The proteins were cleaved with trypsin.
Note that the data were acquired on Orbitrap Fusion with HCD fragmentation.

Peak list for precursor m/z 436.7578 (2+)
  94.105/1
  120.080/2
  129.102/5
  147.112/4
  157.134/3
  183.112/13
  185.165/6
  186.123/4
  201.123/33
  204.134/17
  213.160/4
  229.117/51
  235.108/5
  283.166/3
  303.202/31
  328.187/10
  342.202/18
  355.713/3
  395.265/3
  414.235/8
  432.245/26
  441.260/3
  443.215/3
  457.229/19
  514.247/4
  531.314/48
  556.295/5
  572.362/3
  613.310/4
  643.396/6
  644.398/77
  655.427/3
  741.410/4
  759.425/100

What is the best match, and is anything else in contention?
IDIVEVGK - 99%

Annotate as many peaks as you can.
[(147.112, "y1 +K"), (204.134, "y2 +G"), (303.202, "y3 +V"), (432.245, "y4 +E"), (531.314, "y5 +V"), (644.398, "y6 +I"), (759.425, "y7 +D"), (229.117, "b2 +ID"), (342.202, "b3 +I"), (129.102, "y1-H2O"), (186.123, "y2-H2O"), (414.235, "y4-H2O"), (741.410, "y7-H2O"), (201.123, "a2"), (185.165, "int. IV-CO"), (213.160, "int. IV"), (328.187, "int. DIV"), (457.229, "int. DIVE")]

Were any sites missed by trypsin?
There are none.

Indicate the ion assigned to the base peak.
m/z 759.425 is assigned as y7, that is, the last 7 residues (DIVEVGK), charge 1+.